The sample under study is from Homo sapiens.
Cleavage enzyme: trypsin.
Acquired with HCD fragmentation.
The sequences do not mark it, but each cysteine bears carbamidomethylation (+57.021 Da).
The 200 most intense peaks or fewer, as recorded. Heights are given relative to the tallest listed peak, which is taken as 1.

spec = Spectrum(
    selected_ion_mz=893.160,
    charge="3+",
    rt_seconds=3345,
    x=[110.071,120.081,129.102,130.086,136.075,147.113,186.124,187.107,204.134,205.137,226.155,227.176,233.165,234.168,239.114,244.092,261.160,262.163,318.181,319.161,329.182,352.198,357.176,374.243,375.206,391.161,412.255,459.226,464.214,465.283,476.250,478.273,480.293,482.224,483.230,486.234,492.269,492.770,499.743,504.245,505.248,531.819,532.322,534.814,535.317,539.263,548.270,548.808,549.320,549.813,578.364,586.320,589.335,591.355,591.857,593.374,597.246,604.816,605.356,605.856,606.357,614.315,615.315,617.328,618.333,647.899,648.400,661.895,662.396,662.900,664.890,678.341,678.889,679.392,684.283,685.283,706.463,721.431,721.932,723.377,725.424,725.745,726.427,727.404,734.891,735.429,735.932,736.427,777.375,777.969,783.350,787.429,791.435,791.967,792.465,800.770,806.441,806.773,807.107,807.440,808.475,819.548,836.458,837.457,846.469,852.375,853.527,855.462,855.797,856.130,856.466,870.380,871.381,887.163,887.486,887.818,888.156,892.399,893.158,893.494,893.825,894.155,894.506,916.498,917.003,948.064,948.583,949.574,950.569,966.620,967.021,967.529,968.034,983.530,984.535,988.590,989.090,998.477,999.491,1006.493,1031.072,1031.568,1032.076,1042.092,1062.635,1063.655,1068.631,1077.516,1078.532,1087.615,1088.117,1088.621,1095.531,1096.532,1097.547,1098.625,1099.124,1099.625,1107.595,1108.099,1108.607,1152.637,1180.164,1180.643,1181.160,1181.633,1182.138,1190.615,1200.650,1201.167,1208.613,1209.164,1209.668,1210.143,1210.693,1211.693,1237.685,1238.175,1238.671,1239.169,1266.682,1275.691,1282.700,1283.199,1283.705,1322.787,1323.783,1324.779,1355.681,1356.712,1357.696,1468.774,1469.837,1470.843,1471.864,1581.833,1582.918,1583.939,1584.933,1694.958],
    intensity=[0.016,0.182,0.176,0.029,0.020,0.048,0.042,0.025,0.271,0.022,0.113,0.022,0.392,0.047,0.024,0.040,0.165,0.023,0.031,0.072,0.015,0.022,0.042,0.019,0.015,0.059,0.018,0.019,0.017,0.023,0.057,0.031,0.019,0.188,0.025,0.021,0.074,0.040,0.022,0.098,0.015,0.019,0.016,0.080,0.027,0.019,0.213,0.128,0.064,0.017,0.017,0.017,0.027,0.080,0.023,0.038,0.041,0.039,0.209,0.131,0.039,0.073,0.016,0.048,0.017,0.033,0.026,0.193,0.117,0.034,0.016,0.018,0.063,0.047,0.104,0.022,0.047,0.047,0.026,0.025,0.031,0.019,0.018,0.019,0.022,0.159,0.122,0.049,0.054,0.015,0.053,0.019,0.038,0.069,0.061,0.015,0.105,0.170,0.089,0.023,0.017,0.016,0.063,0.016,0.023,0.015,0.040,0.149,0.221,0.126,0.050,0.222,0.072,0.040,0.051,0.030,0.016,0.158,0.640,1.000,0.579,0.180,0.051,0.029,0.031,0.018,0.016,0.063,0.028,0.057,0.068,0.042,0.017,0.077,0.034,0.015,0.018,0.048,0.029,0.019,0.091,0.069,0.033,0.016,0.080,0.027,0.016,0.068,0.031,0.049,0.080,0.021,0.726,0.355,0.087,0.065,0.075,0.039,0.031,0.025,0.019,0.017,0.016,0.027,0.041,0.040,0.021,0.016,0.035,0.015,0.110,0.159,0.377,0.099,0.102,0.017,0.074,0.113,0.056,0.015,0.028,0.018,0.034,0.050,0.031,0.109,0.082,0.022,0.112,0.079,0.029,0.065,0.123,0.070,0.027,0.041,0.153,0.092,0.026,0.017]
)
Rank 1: IFGGEIKTHILLFLPKSVSDYDGK, 99%
Chemical formula: C126H197N29O35 | Source protein: Protein disulfide-isomerase (P4HB, P07237) | Species: Homo sapiens | Measured neutral mass: 2676.458 Da
Peak annotations: imm. H at 110.07 | imm. F at 120.08 | y1-H2O at 129.10 | y1-NH3 at 130.09 | imm. Y at 136.08 | y1 at 147.11 | y2-H2O at 186.12 | y2-NH3 at 187.11 | y2 at 204.13 | y2 iso1 at 205.14 | internal-PK at 226.16 | internal-IL at 227.18 | a2 at 233.17 | a2 iso1 at 234.17 | internal-TH at 239.11 | internal-GGE at 244.09 | b2 at 261.16 | b2 iso1 at 262.16 | b3 at 318.18 | y3 at 319.16 | internal-THI at 352.20 | internal-GGEI at 357.18 | internal-LLF at 374.24 | b4 at 375.21 | internal-FGGE at 391.16 | internal-PKSV at 412.26 | y4-H2O at 464.21 | internal-THIL at 465.28 | a5 at 476.25 | internal-IKTH at 480.29 | y4 at 482.22 | y4 iso1 at 483.23 | b5-H2O at 486.23 | b9++ at 492.27 | b9++ iso1 at 492.77 | y9++ at 499.74 | b5 at 504.25 | b5 iso1 at 505.25 | y10-H2O++ at 539.26 | y10++ at 548.27 | b10++ at 548.81 | a6 at 589.34 | y5 at 597.25 | y11++ at 604.82 | b11++ at 605.36 | b11++ iso1 at 605.86 | b11++ iso2 at 606.36 | internal-PKSVSD at 614.32 | internal-PKSVSD iso1 at 615.32 | b6 at 617.33 | b6 iso1 at 618.33 | b12++ at 661.90 | b12++ iso1 at 662.40 | b12++ iso2 at 662.90 | y12++ at 678.34 | y6 at 684.28 | y6 iso1 at 685.28 | b7-H2O at 727.40 | y13++ at 734.89 | b13++ at 735.43 | b13++ iso1 at 735.93 | b13++ iso2 at 736.43 | y7 at 783.35 | y21+++ at 787.43 | y14++ at 791.44 | b14++ at 791.97 | b14++ iso1 at 792.47 | y22+++ at 806.44 | y22+++ iso1 at 806.77 | y22+++ iso2 at 807.11 | y22+++ iso3 at 807.44 | b8 at 846.47 | y8-H2O at 852.38 | y23+++ at 855.46 | y23+++ iso1 at 855.80 | y23+++ iso2 at 856.13 | y23+++ iso3 at 856.47 | y8 at 870.38 | y8 iso1 at 871.38 | p-H2O+++ at 887.16 | p-NH3+++ at 887.49 | p-NH3+++ iso1 at 887.82 | p-NH3+++ iso2 at 888.16 | p+++ at 893.16 | p+++ iso1 at 893.49 | p+++ iso2 at 893.83 | p+++ iso3 at 894.16 | y16++ at 916.50 | y16++ iso1 at 917.00 | b17++ at 948.06 | y17++ at 967.02 | y17++ iso1 at 967.53 | y17++ iso2 at 968.03 | b9 at 983.53 | b9 iso1 at 984.54 | b18-H2O++ at 988.59 | b18-H2O++ iso1 at 989.09 | y9 at 998.48 | y18++ at 1031.07 | y18++ iso1 at 1031.57 | y18++ iso2 at 1032.08 | y10-H2O at 1077.52 | y19++ at 1087.62 | y19++ iso1 at 1088.12 | y19++ iso2 at 1088.62 | y10 at 1095.53 | y10 iso1 at 1096.53 | b20++ at 1098.63 | b20++ iso1 at 1099.12 | b20++ iso2 at 1099.63 | b21++ at 1180.16 | y21++ at 1180.64 | y11-H2O at 1190.62 | y22-NH3++ at 1200.65 | y11 at 1208.61 | y22++ at 1209.16 | y22++ iso1 at 1209.67 | y23++ at 1282.70 | y23++ iso1 at 1283.20 | y23++ iso2 at 1283.71 | b12 at 1322.79 | b12 iso1 at 1323.78 | b12 iso2 at 1324.78 | y12 at 1355.68 | y13 at 1468.77 | b13 at 1469.84 | b13 iso1 at 1470.84 | y14 at 1581.83 | b14 at 1582.92